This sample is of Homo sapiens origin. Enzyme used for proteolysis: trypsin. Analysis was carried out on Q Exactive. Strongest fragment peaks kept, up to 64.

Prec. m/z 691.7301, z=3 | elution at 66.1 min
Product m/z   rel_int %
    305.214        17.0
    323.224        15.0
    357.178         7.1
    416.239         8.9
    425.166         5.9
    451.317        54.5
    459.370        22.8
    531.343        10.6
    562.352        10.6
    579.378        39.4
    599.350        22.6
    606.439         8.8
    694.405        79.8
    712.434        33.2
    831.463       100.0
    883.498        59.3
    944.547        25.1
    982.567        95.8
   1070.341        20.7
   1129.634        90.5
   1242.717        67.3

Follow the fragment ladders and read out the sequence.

The 3+ precursor at m/z 691.7301 corresponds to a neutral mass of 2072.168 Da.

y-ion series, C-terminus onward, starting at 19.018 (water plus a proton):
y1 451.317: +432.299 = K(+304.21)
y2 579.378: +128.061 = Q
y3 694.405: +115.027 = D
y4 831.463: +137.058 = H
y5 944.547: +113.084 = L/I
Going from the last y ion to the whole peptide (MH+): 1128.63 = a gap, left open

We read the b series from the N-terminus, starting from a proton (1.007):
b2 599.350: +598.343 = a gap consistent with F + F, after taking off the terminal +304.21
b3 712.434: +113.084 = L/I
b5 883.498: +171.064 = a mass that would fit G + N
b6 982.567: +99.069 = V
b7 1129.634: +147.067 = F
b8 1242.717: +113.083 = L/I

So far the sequence reads [gap 598.343]L[gap 171.064]VFLHDQK[+304.2071], with masses in place of the unread parts. Each L may be isoleucine.

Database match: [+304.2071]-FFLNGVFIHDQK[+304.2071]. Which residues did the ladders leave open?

Gap 598.343 -> [+304.2071]-FF (598.344)
Gap 171.064 -> NG (171.064)
Peptide mass: 2072.170 Da (calculated).

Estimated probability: 0.99
Matched peaks: 831.463 = y4 | 982.567 = b6 | 1129.634 = b7 | 694.405 = y3 | 1242.717 = b8 | 883.498 = b5 | 451.317 = y1 | 579.378 = y2 | 712.434 = b3 | 944.547 = y5 | 599.350 = b2 | 305.214 = intact tag | 562.352 = y2-NH3 | 416.239 = y4++